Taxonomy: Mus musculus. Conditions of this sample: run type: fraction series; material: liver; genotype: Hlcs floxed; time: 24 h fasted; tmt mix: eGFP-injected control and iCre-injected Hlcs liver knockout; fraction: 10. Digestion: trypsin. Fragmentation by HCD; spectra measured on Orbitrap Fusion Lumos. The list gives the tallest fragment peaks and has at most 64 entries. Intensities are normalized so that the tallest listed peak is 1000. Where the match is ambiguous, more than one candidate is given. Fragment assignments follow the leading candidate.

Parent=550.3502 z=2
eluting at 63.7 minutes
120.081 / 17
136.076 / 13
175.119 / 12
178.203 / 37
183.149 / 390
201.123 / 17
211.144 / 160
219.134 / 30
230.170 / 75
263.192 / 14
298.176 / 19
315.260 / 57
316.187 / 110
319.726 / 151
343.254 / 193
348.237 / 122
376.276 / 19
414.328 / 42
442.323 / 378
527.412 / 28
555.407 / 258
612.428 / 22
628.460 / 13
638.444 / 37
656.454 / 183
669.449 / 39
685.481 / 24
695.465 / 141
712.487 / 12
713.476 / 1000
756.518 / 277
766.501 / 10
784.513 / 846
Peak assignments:
183.149	internal PI-CO
201.123	y2-H2O
211.144	internal PI
219.134	y2
230.170	whole tag
298.176	y3-H2O
315.260	a1
316.187	y3
343.254	b1
414.328	a2
442.323	b2
527.412	a3
555.407	b3
628.460	a4
638.444	b4-H2O
656.454	b4
685.481	a5
695.465	b5-H2O
713.476	b5
756.518	a6
766.501	b6-H2O
784.513	b6
Match: (+229.16)-LVITGAPIS
How sure: 99%
Modifications: a TMT 6/10/11-plex tag on the N-terminus | Formula: C48[13C]4H91N10[15N]O14 | Precursor mass error: +0.6 ppm | Bonds covered: 7 of 8 | Source protein: Bile salt export pump (Abcb11, Q9QY30) | Residues: 1313-1321 | Organism: Mus musculus | Residues whose order the peaks leave open: I8-S9